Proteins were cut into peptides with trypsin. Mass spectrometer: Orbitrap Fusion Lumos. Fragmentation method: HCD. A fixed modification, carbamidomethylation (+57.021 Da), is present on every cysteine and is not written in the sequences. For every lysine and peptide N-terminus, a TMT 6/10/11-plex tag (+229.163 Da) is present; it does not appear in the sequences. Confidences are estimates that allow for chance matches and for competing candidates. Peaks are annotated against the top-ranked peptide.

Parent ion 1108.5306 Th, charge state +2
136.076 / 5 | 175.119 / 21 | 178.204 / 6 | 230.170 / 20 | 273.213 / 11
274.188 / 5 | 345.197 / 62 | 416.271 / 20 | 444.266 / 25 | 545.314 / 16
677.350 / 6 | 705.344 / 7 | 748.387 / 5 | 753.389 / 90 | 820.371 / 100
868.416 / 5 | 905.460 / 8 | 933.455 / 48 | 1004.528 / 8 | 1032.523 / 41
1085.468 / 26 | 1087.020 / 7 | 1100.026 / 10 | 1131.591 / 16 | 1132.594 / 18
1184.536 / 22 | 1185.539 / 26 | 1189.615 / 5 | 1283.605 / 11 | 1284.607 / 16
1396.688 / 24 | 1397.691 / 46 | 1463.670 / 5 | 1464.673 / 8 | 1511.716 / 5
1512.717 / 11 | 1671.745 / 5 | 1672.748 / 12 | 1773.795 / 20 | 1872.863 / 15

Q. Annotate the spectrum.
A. 175.119 -> y1; 274.188 -> y2; 753.389 -> y7; 868.416 -> y8; 1085.468 -> y10; 1184.536 -> y11; 1283.605 -> y12; 1396.688 -> y13; 1511.716 -> y14; 1671.745 -> y15; 345.197 -> b1; 444.266 -> b2; 545.314 -> b3; 705.344 -> b4; 820.371 -> b5; 933.455 -> b6; 1032.523 -> b7; 1131.591 -> b8; 1463.670 -> b11; 416.271 -> a2; 677.350 -> a4; 905.460 -> a6; 1004.528 -> a7; 1100.026 -> precursor-NH3++; 136.076 -> imm Y; 230.170 -> tag ion; 1132.594 -> b8 iso1; 1185.539 -> y11 iso1; 1284.607 -> y12 iso1; 1464.673 -> b11 iso1

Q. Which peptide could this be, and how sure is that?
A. DVTCDLVVGCDGAYSTVR - 99%

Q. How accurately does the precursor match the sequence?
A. Since the calculated m/z is 1108.5299, the error works out to +0.6 ppm.

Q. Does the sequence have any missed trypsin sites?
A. The peptide contains none.

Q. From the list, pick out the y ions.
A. y1, y2, y7, y8, y10, y11, y12, y13, y14 and y15.